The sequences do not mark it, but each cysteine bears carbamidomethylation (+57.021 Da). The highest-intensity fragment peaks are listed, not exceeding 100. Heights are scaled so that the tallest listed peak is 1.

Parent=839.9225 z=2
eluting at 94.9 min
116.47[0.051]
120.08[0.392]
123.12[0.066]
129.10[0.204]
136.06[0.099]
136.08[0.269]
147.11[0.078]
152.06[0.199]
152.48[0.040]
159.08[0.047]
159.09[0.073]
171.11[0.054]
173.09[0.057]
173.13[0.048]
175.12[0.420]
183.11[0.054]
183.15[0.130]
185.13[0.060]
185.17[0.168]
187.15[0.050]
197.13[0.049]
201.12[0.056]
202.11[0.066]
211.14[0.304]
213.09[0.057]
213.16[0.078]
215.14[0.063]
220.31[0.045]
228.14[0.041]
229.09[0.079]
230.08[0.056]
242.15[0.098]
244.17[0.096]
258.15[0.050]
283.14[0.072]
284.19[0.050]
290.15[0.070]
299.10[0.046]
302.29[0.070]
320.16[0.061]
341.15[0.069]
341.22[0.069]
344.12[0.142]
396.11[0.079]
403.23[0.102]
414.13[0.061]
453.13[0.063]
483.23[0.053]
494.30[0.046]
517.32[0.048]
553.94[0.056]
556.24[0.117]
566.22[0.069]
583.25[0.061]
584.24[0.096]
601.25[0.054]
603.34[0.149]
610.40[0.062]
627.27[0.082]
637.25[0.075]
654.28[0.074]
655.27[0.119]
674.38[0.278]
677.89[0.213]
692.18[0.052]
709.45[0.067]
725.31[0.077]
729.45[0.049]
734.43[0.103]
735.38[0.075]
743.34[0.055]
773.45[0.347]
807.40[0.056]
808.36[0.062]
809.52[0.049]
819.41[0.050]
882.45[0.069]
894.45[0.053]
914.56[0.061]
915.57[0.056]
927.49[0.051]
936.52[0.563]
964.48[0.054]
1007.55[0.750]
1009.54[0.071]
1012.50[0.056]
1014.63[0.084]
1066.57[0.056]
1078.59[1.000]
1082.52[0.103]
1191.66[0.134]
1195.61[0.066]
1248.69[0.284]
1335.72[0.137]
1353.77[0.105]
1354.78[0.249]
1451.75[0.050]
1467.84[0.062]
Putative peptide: GGNDSGLAAYVASLIDR, very strong, 99%
PTMs: none | Theoretical neutral mass: 1677.8322 Da | Share of listed intensity explained: 50% | Protein match: Glycolate Oxidase (GOX, D8LDI6) | Residues: 222-238 | Organism: Ectocarpus siliculosus | Precursor neutral mass: 1677.830 Da | Termini: one end was not made by the enzyme | Order taken from the database: G1-N3, S13-L14
Assignments:
m/z 136.08: imm(Y)
m/z 159.08: AS internal
m/z 171.11: GL internal
m/z 173.13: SL-CO internal
m/z 175.12: y1
m/z 183.11: SL-H2O internal
m/z 185.13: LA internal
m/z 201.12: SL internal
m/z 229.09: b3
m/z 230.08: ND internal
m/z 242.15: GLA internal
m/z 258.15: SGL internal
m/z 290.15: y2
m/z 344.12: b4
m/z 403.23: y3
m/z 414.13: b5-NH3
m/z 583.25: b7-H2O
m/z 584.24: b7-NH3
m/z 601.25: b7
m/z 603.34: y5
m/z 654.28: b8-H2O
m/z 655.27: b8-NH3
m/z 674.38: y6
m/z 743.34: b9
m/z 773.45: y7
m/z 936.52: y8
m/z 1007.55: y9
m/z 1078.59: y10
m/z 1191.66: y11
m/z 1248.69: y12
m/z 1335.72: y13

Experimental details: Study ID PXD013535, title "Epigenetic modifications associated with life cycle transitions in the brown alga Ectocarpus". The sample comes from Ectocarpus siliculosus. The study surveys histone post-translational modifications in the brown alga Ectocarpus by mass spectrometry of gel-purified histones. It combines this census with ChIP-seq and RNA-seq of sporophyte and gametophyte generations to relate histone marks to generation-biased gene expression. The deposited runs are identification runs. Sample conditions: strain: Ec32; material: histones from isolated nuclei; extract: acid-extracted histones, SDS-PAGE gel band, protease digest. Protease: trypsin. Acquisition details: instrument Q Exactive HF-X, fragmentation HCD.